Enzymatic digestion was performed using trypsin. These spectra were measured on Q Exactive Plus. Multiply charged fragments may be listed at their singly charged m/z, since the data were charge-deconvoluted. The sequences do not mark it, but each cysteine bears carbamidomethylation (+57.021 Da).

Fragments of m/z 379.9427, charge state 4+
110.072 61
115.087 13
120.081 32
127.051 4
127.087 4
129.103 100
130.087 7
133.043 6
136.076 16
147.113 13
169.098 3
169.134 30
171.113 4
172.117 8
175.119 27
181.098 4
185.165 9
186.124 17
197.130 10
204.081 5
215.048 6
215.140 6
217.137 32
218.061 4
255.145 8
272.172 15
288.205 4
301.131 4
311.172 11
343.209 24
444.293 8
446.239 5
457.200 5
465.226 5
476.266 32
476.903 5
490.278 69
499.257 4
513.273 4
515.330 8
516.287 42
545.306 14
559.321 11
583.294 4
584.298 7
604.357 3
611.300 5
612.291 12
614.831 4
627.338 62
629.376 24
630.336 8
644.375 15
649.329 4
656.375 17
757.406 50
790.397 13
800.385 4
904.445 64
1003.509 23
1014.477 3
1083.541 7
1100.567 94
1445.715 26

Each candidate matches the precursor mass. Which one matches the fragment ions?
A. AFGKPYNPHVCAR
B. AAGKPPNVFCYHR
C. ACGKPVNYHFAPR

Option C: ACGKPVNYHFAPR.

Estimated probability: 0.99
Fragment assignments:
immonium H: 110.072
immonium F: 120.081
immonium C(cam): 133.043
immonium Y: 136.076
internal AP: 169.098
internal PV-CO: 169.134
y1: 175.119
internal GK: 186.124
internal PV: 197.130
a2: 204.081
internal CG: 218.061
y2-NH3: 255.145
y2: 272.172
internal YH: 301.131
internal PVN: 311.172
y3: 343.209
y4: 490.278
y10++: 614.831
y5: 627.338
y6: 790.397
y7: 904.445
y8: 1003.509
y9-NH3: 1083.541
y9: 1100.567
y12: 1445.715